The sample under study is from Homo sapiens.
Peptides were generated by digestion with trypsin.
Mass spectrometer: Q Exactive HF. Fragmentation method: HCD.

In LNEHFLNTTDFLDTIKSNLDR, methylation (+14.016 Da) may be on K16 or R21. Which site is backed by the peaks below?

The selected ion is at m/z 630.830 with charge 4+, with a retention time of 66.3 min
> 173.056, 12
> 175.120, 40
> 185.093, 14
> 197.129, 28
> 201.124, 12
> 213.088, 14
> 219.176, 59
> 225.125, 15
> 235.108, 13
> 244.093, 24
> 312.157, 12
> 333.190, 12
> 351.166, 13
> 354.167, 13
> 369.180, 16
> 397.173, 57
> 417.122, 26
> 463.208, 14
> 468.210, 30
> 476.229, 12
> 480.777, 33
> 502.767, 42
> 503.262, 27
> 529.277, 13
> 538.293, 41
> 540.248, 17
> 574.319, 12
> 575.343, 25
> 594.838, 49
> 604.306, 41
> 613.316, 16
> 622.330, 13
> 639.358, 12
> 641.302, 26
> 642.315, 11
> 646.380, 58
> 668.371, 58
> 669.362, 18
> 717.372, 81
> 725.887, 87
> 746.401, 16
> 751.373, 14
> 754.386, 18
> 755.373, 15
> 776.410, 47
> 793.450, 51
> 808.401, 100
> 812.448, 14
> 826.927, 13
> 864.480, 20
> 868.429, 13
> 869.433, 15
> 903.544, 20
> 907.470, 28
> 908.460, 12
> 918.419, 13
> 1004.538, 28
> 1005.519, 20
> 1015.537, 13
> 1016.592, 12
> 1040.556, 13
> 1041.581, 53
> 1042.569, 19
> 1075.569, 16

Modification at K16 explains y1 at 175.120 and y5 at 604.306; modification at R21 does not. The position is K16, as in LNEHFLNTTDFLDTIK[Methyl]SNLDR.

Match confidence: probable, 85%
Peak annotations: 175.120 [y1]; 604.306 [y5]; 746.401 [y6]; 480.777 [y8++]; 1075.569 [y9]; 538.293 [y9++]; 594.838 [y10++]; 668.371 [y11++]; 725.887 [y12++]; 776.410 [y13++]; 826.927 [y14++]; 641.302 [b5]; 754.386 [b6]; 868.429 [b7]; 529.277 [y9-H2O++]; 717.372 [y12-NH3++]; 1005.519 [y17-NH3++]; 476.229 [b4-H2O]; 312.157 [b5-H2O++]; 369.180 [b6-NH3++]; 869.433 [b7 13C]